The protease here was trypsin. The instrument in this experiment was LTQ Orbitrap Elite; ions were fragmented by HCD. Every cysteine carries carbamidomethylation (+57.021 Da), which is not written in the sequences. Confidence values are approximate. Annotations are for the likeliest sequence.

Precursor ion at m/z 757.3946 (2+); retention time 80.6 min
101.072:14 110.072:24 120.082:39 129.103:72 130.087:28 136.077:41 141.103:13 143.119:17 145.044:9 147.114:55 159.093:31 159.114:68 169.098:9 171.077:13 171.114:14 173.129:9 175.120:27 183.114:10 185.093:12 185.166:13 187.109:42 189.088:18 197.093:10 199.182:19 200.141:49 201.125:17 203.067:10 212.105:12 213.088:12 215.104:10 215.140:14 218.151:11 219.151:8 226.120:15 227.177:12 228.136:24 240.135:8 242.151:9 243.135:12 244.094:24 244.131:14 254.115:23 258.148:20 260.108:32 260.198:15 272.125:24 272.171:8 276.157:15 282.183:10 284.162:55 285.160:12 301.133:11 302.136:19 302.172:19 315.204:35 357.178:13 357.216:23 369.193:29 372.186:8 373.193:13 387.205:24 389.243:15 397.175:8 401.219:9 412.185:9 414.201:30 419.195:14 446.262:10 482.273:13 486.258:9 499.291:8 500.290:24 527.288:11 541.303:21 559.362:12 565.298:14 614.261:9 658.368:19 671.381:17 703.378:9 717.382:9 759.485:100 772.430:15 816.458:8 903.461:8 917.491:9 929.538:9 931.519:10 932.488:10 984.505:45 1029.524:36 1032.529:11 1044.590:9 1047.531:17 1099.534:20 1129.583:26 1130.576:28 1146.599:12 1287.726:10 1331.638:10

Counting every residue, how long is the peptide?
A total of 14 residues.

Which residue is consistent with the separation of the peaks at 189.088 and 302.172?
It works out to 113.084, which fits leucine or isoleucine (L/I) (residue mass 113.084).

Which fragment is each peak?
147.114 (y1), 260.198 (y2), 446.262 (y4), 671.381 (y6), 772.430 (y7), 984.505 (y9), 1099.534 (y10), 189.088 (b2), 302.172 (b3), 129.103 (y1-H2O), 130.087 (y1-NH3), 171.077 (b2-H2O), 284.162 (b3-H2O), 101.072 (immonium Q)

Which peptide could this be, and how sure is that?
TSLIDPDTPQDALK, very strong, 99%

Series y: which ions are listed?
y1, y2, y4, y6, y7, y9 and y10.